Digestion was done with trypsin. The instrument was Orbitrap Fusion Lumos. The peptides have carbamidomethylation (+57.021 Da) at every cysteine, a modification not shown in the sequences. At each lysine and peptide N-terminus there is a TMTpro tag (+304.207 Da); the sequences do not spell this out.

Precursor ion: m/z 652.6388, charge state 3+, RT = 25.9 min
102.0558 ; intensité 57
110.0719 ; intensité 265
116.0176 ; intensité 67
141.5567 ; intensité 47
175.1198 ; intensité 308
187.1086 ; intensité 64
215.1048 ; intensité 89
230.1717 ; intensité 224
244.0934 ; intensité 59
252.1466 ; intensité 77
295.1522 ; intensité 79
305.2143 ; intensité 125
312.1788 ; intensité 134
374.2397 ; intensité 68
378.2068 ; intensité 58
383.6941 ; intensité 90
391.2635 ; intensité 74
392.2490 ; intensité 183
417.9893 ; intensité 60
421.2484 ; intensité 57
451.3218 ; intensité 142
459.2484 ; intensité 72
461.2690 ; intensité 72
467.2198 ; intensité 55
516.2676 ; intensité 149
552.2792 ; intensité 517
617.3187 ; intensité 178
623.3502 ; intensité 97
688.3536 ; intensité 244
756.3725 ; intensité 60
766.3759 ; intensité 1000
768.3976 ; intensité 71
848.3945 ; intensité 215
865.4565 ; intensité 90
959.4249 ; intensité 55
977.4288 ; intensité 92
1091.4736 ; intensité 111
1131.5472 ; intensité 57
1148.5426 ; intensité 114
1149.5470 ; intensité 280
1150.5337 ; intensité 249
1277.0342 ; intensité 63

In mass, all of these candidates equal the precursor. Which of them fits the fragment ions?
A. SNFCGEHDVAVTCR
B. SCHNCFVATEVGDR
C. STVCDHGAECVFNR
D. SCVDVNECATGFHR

Answer: D

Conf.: very strong, 99%
Assigned peaks: immonium E at 102.0558; immonium H at 110.0719; y1 at 175.1198; internal VD-CO at 187.1086; internal VD at 215.1048; internal NE at 244.0934; y2-NH3 at 295.1522; intact tag at 305.2143; y2 at 312.1788; b1 at 392.2490; y3 at 459.2484; y4 at 516.2676; b2 at 552.2792; y5 at 617.3187; a3 at 623.3502; y6 at 688.3536; b4 at 766.3759; y7 at 848.3945; y8-H2O at 959.4249; y8 at 977.4288; y9 at 1091.4736